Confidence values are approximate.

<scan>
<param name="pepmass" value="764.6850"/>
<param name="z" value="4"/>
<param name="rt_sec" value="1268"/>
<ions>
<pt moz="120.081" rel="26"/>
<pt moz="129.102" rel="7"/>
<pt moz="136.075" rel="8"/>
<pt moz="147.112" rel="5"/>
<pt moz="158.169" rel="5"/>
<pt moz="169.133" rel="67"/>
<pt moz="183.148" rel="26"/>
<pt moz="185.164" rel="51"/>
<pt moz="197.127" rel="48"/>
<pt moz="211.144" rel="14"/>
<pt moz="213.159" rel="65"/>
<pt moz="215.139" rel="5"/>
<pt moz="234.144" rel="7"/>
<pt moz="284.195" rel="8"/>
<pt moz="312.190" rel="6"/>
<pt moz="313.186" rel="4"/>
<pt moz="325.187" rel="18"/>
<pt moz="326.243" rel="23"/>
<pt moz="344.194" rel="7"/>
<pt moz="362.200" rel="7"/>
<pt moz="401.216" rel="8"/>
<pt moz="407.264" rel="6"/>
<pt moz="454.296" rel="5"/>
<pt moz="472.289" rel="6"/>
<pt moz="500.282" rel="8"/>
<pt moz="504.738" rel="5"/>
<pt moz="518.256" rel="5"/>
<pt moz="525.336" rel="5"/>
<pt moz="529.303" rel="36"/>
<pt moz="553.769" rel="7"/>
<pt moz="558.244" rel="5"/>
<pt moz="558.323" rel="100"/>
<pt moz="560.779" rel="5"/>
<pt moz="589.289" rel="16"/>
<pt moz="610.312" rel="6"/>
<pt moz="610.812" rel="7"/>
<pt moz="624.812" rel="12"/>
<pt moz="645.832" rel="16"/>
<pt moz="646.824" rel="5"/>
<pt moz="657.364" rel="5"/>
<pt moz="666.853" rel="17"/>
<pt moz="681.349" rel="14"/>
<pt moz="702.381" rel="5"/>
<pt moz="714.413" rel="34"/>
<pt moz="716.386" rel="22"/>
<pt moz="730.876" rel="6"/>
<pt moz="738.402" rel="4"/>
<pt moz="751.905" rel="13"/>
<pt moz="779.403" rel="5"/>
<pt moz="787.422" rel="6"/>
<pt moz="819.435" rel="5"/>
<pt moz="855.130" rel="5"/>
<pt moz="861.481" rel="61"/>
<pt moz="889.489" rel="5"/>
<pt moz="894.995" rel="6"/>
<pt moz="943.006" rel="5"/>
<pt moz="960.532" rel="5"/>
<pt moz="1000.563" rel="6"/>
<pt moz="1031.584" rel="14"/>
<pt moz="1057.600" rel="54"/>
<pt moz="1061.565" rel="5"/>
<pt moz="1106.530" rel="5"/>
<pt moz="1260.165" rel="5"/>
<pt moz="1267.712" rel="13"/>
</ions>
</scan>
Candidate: IVIAGAGGAAHLPGM[+15.9949]VAALTPLPVFGVPVQSK picked at isotope +1, firm
Mods: oxidation on M15
Chemical formula: C141H232N36O37S
Monoisotopic mass: 3053.7100 Da
Share of listed intensity explained: 81%
Backbone bonds with an ion: 19 of 31
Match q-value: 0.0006
From protein: Bifunctional purine synthesis protein purC/E (purC/E, Q54QE4)
Position in protein: 421-452
Taxon: Dictyostelium discoideum
Order not shown by the fragments: I1-V2, A4-G5, G7-L12, P13-M15, L19-T20, G26-V27, P28-V29
Fragment annotation: y5 558.323 | int. PV-CO 169.133 | b2 213.159 | y8 861.481 | y10 1057.600 | a2 185.164 | int. PV 197.127 | y10++ 529.303 | y7 714.413 | immonium F 120.081 | int. LP-CO 183.148 | b3 326.243 | b16++ 716.386 | int. PVQ 325.187 | b15++ 666.853 | b12 1031.584 | int. LP 211.144 | b17++ 751.905 | y12 1267.712 | int. VIA 284.195 | int. PVFG 401.216 | int. PVFGV 500.282 | y3 362.200 | y1-H2O 129.102 | y2 234.144 | y3-H2O 344.194 | int. LTP 312.190 | int. PLPV 407.264 | b18++ 787.422 | y9 960.532 | b21++ 943.006 | y1 147.112 | int. LT 215.139 | b6 525.336 | b5 454.296 | int. IAGA 313.186

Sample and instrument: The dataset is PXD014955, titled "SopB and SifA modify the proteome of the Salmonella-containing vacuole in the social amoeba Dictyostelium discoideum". Species listed for the study: Dictyostelium discoideum and Salmonella enterica subsp. enterica serovar Typhimurium str. 14028S. The study asks how the Salmonella Typhimurium effectors SopB and SifA remodel the Salmonella-containing vacuole in the amoeba Dictyostelium discoideum. Fractions enriched in the vacuoles were isolated from amoebae infected with wild-type, sopB or sifA bacteria and analysed by gel-fractionated shotgun proteomics. Experimental condition: fraction: gel slice 3. Digestion: trypsin. MS/MS on Q Exactive, fragmentation by HCD.